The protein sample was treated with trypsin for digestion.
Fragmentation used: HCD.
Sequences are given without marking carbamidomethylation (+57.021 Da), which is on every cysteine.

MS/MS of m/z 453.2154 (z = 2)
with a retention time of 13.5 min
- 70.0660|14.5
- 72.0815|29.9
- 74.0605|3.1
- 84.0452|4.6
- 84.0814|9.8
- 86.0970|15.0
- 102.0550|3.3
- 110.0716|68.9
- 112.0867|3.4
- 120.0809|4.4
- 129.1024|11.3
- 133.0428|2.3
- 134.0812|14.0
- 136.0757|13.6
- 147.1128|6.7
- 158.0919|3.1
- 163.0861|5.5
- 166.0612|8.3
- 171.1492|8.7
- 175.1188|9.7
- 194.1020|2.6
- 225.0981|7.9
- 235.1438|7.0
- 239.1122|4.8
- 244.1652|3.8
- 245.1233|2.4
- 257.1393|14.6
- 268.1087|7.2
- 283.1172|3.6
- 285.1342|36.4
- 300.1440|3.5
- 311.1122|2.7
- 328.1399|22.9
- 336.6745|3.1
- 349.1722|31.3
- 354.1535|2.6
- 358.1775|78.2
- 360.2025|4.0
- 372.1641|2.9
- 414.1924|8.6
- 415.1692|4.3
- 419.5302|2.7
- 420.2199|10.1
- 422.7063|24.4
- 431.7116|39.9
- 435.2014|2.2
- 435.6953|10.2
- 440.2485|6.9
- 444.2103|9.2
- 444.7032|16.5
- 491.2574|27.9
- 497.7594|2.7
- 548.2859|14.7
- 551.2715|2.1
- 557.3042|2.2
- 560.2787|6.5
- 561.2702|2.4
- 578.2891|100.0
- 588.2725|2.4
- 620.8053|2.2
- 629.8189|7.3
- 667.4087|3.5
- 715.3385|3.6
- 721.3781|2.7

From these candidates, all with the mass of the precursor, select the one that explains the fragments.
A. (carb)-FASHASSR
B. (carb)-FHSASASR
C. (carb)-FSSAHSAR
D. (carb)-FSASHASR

Answer: B
Matched b and y ions per candidate: 4 for A, 7 for B, 3 for C and 3 for D.

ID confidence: 99%
Fragment assignments: 110.0716 Imm-H, 112.0867 Imm-R-NH3, 120.0809 Imm-F, 158.0919 y1-NH3, 163.0861 a1, 175.1188 y1, 225.0981 internal HS, 245.1233 y2-NH3, 300.1440 a2, 328.1399 b2, 349.1722 y7-H2O++, 358.1775 y7++, 415.1692 b3, 420.2199 y4, 444.2103 p-H2O++, 444.7032 p-NH3++, 491.2574 y5, 560.2787 y6-H2O, 578.2891 y6